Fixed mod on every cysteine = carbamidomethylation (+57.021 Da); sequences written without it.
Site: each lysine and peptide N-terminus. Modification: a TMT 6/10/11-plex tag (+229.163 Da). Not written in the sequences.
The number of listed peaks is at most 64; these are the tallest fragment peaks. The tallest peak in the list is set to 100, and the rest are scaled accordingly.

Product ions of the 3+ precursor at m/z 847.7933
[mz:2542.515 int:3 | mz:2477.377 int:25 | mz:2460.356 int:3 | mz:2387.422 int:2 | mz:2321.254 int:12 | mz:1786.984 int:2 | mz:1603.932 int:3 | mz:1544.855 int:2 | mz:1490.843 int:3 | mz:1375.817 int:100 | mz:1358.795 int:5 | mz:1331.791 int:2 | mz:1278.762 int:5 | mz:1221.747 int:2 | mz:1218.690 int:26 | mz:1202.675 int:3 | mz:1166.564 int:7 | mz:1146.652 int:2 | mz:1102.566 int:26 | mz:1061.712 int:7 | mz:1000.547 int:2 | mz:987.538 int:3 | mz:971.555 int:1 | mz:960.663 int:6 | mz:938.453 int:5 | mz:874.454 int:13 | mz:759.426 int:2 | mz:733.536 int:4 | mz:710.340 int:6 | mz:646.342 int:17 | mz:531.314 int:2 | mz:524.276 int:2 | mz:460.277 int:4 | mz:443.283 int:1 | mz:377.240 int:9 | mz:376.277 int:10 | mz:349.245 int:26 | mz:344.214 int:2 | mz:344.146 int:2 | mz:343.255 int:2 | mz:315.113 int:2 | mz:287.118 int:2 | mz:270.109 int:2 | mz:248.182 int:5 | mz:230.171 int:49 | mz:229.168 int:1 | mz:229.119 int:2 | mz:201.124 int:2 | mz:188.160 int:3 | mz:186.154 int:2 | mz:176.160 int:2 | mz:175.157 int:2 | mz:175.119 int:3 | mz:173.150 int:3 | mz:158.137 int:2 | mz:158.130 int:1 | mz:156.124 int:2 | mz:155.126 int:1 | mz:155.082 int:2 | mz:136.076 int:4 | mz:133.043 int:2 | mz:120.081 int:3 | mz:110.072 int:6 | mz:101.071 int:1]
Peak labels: y(1) +K = 376.277, y(2) +K = 733.536, y(4) +LN = 960.663, y(5) +T = 1061.712, y(6) +C = 1221.747, y(7) +G = 1278.762, y(8) +P = 1375.817, y(9) +D = 1490.843, y(10) +L = 1603.932, b(1) +F = 377.240, b(2) +M(+15.99) = 524.276, b(4) +AD = 710.340, b(6) +ID = 938.453, b(8) +LD = 1166.564, y(8)-NH3 = 1358.795, y(14)-H2O 2+ = 1000.547, b(2)-CH4SO = 460.277, b(3)-CH4SO = 531.314, b(4)-CH4SO = 646.342, b(5)-CH4SO = 759.426, b(6)-CH4SO = 874.454, b(7)-CH4SO = 987.538, b(8)-CH4SO = 1102.566, a(1) = 349.245, internal-PG = 155.082, internal-DI-CO = 201.124, internal-DI = 229.119, internal-DPG = 270.109, internal-PGC = 315.113, internal-DID = 344.146, F immonium = 120.081, C(cam) immonium = 133.043, intact tag = 230.171
Suggested sequence: FM(+15.99)ADIDLDPGCTLNKK, probability 99%
PTMs: oxidation on M2; Formula: C103[13C]12H188N23[15N]3O33S2; Calculated monoisotopic mass: 2540.3587 Da; Precursor error: -0.3 ppm; Cleavages seen: 12 of 15; Protein's organism: Homo sapiens; Observed mass: 2540.358 Da

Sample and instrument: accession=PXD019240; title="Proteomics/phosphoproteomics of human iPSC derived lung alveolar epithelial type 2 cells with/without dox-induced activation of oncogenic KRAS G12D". Organism of origin: Homo sapiens. Sample conditions: strain: iPSC line with NKX2-1 GFP and SFTPC tdTomato reporters; material: iPSC-derived alveolar epithelial type 2 cells; genotype: doxycycline-inducible KRAS G12D in AAVS1; extract: whole proteome; tmt mix: doxycycline vs vehicle. The peptides come from proteins digested with trypsin. What were the spectra measured on? Q Exactive HF-X. Multiply charged fragments may be listed at their singly charged m/z, since the data were charge-deconvoluted.